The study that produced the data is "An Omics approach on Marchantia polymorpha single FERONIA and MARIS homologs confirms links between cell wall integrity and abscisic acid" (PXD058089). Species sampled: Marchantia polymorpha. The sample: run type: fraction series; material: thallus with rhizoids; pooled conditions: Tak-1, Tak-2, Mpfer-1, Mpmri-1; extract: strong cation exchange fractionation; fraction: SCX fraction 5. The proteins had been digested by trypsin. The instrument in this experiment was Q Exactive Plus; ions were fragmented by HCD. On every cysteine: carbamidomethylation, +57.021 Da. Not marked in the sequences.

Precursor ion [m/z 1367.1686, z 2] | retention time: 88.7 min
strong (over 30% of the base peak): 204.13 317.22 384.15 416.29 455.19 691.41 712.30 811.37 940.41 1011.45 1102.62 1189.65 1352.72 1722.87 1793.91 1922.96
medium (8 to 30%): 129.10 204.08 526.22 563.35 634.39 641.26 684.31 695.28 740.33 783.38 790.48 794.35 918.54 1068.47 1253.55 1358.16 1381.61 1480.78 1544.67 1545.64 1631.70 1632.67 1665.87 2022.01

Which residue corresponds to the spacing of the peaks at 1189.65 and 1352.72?
The distance between the peaks is 163.07, which fits the residue mass of tyrosine (Y), 163.06.

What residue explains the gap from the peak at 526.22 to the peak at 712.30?
Delta = 186.08; match: tryptophan (W) (residue mass 186.08).

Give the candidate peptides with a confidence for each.
APNGDAWVEAGGQQYSPSQVGAFVLGK
Confidence in the match: confident
Close rivals: none found

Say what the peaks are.
1102.62 = y11 | 691.41 = y7 | 1189.65 = y12 | 317.22 = y3 | 455.19 = b5 | 811.37 = b8 | 204.13 = y2 | 940.41 = b9 | 1722.87 = y17 | 416.29 = y4 | 1922.96 = y19 | 712.30 = b7 | 1793.91 = y18 | 384.15 = internal-PNGD | 1352.72 = y13 | 1011.45 = b10 | 563.35 = y5 | 790.48 = y8 | 526.22 = b6 | 684.31 = a7 | 1544.67 = b15 | 1631.70 = b16 | 2022.01 = y20 | 1480.78 = y14 | 1381.61 = b14 | 641.26 = internal-PNGDAW | 1665.87 = y16 | 1358.16 = p-H2O++ | 783.38 = a8 | 794.35 = b8-NH3 | 634.39 = y6 | 1253.55 = b13 | 1068.47 = b11 | 129.10 = y1-H2O | 918.54 = y9